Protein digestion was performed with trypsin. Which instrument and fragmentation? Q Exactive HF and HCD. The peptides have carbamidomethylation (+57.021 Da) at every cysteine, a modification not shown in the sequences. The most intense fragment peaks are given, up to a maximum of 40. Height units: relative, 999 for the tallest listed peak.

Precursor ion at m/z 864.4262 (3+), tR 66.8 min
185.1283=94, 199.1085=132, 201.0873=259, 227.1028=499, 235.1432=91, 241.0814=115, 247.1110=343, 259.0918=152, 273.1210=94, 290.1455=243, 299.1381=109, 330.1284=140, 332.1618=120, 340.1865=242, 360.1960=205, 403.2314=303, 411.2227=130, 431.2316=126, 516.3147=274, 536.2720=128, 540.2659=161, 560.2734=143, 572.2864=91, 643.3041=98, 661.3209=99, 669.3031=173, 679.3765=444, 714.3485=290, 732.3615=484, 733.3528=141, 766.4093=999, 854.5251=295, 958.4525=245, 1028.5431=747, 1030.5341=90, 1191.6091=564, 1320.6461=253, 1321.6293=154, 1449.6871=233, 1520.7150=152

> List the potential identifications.
VM(ox)IAETAPEIAEEYYVSYLLDR
Confidence: 99%

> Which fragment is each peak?
185.1283 (internal IA) | 199.1085 (internal PE-CO) | 201.0873 (internal AE) | 227.1028 (internal PE) | 241.0814 (internal EE-H2O) | 247.1110 (b2) | 259.0918 (internal EE) | 273.1210 (y2-NH3) | 290.1455 (y2) | 330.1284 (internal AEE) | 332.1618 (internal M(ox)IA) | 340.1865 (internal PEI) | 360.1960 (b3) | 403.2314 (y3) | 411.2227 (internal APEI) | 431.2316 (b4) | 516.3147 (y4) | 540.2659 (internal PEIAE) | 560.2734 (b5) | 643.3041 (b6-H2O) | 661.3209 (b6) | 679.3765 (y5) | 714.3485 (b7-H2O) | 732.3615 (b7) | 766.4093 (y6) | 958.4525 (b9) | 1028.5431 (y8) | 1191.6091 (y9) | 1320.6461 (y10) | 1449.6871 (y11) | 1520.7150 (y12)

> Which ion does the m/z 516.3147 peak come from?
m/z 516.3147 is assigned as y4, that is, the last 4 residues (LLDR), charge 1+.

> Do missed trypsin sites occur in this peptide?
None present.